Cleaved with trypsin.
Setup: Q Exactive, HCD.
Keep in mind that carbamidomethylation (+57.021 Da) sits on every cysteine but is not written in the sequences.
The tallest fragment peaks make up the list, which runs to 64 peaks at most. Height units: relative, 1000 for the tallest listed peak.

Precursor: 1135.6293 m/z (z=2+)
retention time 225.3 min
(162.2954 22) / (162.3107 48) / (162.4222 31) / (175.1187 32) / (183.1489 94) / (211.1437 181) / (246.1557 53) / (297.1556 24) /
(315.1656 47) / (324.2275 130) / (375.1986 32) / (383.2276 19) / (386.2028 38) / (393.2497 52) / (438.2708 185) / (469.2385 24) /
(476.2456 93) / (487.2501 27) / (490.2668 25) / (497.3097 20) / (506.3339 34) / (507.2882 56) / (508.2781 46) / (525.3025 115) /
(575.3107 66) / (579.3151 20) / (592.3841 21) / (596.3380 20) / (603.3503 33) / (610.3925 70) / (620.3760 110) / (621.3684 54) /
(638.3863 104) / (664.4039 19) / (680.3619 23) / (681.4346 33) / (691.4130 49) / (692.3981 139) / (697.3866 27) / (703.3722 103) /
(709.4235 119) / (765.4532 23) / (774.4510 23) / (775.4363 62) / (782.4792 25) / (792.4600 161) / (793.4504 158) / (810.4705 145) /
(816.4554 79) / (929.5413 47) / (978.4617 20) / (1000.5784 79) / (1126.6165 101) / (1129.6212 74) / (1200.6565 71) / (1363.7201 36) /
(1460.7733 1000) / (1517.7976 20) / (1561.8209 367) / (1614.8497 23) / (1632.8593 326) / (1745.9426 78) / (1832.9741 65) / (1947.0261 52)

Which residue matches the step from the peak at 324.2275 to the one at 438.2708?
The gap amounts to 114.0433; the matching residue is asparagine (N) at residue mass 114.0429.

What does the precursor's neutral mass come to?
By the relation M = (m/z − 1.00728) × 2, M is 2269.244 Da.

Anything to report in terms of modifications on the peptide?
No, nothing to report.

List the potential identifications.
PLLNSLATPYAEALLQVTEAR (confidence 0.99)

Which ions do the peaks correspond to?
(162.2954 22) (unknown) / (162.3107 48) (unknown) / (162.4222 31) (unknown) / (175.1187 32) (y1) / (183.1489 94) (a2) / (211.1437 181) (b2) / (246.1557 53) (y2) / (297.1556 24) (internal LNS-18) /
(315.1656 47) (internal LNS) / (324.2275 130) (b3) / (375.1986 32) (y3) / (383.2276 19) (internal LATP) / (386.2028 38) (internal NSLA) / (393.2497 52) (unknown) / (438.2708 185) (b4) / (469.2385 24) (unknown) /
(476.2456 93) (y4) / (487.2501 27) (unknown) / (490.2668 25) (unknown) / (497.3097 20) (a5) / (506.3339 34) (unknown) / (507.2882 56) (b5-18) / (508.2781 46) (b5-17) / (525.3025 115) (b5) /
(575.3107 66) (y5) / (579.3151 20) (unknown) / (592.3841 21) (unknown) / (596.3380 20) (unknown) / (603.3503 33) (unknown) / (610.3925 70) (a6) / (620.3760 110) (b6-18) / (621.3684 54) (unknown) /
(638.3863 104) (b6) / (664.4039 19) (unknown) / (680.3619 23) (unknown) / (681.4346 33) (unknown) / (691.4130 49) (b7-18) / (692.3981 139) (b7-17) / (697.3866 27) (unknown) / (703.3722 103) (y6) /
(709.4235 119) (b7) / (765.4532 23) (unknown) / (774.4510 23) (unknown) / (775.4363 62) (unknown) / (782.4792 25) (a8) / (792.4600 161) (b8-18) / (793.4504 158) (b8-17) / (810.4705 145) (b8) /
(816.4554 79) (y7) / (929.5413 47) (y8) / (978.4617 20) (unknown) / (1000.5784 79) (y9) / (1126.6165 101) (precursor-18^2) / (1129.6212 74) (y10) / (1200.6565 71) (y11) / (1363.7201 36) (y12) /
(1460.7733 1000) (y13) / (1517.7976 20) (unknown) / (1561.8209 367) (y14) / (1614.8497 23) (y15-18) / (1632.8593 326) (y15) / (1745.9426 78) (y16) / (1832.9741 65) (y17) / (1947.0261 52) (y18)

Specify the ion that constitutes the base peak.
At m/z 1460.7733: y13, corresponding to the last 13 residues (PYAEALLQVTEAR), charge 1+.

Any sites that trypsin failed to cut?
The peptide contains none.

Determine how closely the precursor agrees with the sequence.
A theoretical m/z of 1135.6232 puts the error at +5.4 ppm.